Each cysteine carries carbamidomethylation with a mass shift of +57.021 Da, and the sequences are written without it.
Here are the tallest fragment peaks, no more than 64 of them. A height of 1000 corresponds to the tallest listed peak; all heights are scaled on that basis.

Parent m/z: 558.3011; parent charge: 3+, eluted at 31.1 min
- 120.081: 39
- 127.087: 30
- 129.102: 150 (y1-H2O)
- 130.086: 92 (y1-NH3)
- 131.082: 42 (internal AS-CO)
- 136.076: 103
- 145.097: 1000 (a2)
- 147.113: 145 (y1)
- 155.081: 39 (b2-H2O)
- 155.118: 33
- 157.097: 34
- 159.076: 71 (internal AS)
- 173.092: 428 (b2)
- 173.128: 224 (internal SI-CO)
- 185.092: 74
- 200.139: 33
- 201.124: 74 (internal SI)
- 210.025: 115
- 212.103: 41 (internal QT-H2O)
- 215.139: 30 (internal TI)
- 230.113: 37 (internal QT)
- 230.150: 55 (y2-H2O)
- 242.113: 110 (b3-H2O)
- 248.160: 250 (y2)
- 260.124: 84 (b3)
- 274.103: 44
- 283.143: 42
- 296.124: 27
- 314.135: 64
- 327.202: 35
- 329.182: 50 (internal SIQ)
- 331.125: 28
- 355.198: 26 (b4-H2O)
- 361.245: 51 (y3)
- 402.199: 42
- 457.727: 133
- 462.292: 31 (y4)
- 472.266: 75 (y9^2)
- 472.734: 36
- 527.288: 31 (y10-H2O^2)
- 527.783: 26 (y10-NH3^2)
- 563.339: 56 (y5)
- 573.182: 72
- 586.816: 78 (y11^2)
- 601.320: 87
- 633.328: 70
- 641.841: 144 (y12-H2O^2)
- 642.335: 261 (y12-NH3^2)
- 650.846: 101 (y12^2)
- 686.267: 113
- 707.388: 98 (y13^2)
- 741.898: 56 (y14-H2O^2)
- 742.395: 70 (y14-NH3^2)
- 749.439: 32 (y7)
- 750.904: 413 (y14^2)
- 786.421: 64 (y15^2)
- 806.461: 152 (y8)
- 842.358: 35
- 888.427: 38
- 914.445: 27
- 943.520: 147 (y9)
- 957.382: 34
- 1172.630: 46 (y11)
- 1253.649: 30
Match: TASIQTQHGSVTTITK (prob. 99%)
Elemental formula: C70H121N21O26; Matched intensity: 77%; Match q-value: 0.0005; Source protein: Uncharacterized protein (PLOB_00033633, A0ABN8P0M1); Taxon: Porites lobata; Observed mass: 1671.881 Da; Termini: one end was not made by the enzyme; Residues the ladder does not order: T6-Q7, S10-V11

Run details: The sample was sourced from Porites lobata. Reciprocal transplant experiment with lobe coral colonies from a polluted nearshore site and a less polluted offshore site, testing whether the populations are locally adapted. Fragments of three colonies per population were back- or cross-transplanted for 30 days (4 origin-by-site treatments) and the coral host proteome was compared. Sample conditions: material: coral fragment; extract: host S9 post-mitochondrial protein fraction, tryptic digest. The digestion used trypsin. Mass spectrometer Q Exactive, fragmentation HCD.